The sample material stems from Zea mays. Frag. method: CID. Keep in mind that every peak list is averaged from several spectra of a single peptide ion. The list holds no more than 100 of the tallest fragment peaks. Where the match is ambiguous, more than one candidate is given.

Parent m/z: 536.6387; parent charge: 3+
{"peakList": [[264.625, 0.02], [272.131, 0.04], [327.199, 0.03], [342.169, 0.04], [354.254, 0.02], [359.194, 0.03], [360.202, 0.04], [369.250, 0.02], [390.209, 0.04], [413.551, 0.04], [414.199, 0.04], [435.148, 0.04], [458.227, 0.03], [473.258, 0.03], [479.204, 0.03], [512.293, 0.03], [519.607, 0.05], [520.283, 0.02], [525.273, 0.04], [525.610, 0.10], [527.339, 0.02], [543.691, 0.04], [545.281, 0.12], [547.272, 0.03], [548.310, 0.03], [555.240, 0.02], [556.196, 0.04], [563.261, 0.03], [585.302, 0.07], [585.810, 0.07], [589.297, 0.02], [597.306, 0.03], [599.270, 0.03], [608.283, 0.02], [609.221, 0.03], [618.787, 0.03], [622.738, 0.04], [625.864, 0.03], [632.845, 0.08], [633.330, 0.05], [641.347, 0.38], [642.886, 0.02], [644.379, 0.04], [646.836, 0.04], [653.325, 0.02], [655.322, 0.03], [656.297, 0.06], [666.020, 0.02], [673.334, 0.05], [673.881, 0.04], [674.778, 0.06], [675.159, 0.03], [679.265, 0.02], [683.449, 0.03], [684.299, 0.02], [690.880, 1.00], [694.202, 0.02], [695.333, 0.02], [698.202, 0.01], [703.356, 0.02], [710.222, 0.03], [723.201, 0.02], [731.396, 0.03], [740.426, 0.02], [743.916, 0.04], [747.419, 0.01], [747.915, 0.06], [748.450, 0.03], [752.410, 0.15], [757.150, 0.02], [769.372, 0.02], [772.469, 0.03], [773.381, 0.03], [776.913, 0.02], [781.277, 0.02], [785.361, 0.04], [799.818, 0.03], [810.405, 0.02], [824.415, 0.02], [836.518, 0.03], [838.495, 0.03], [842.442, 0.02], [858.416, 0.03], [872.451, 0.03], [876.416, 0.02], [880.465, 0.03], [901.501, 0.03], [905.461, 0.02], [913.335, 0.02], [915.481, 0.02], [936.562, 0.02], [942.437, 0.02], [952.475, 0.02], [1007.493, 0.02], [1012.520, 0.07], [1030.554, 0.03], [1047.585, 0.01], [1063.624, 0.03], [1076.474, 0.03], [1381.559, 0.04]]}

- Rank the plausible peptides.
  #1 NLVIRPIEQWPSR, probability 0.99

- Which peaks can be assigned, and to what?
  264.625 y4-NH3 2+
327.199 b3
342.169 y3-NH3
359.194 y3
458.227 y7 2+
545.281 y4
632.845 y10-NH3 2+
641.347 y10 2+
655.322 y5-H2O
656.297 y5-NH3
673.334 y5
673.881 b11 2+
690.880 y11 2+
747.419 y12 2+
785.361 y6-NH3
915.481 y7
1012.520 y8
1063.624 b9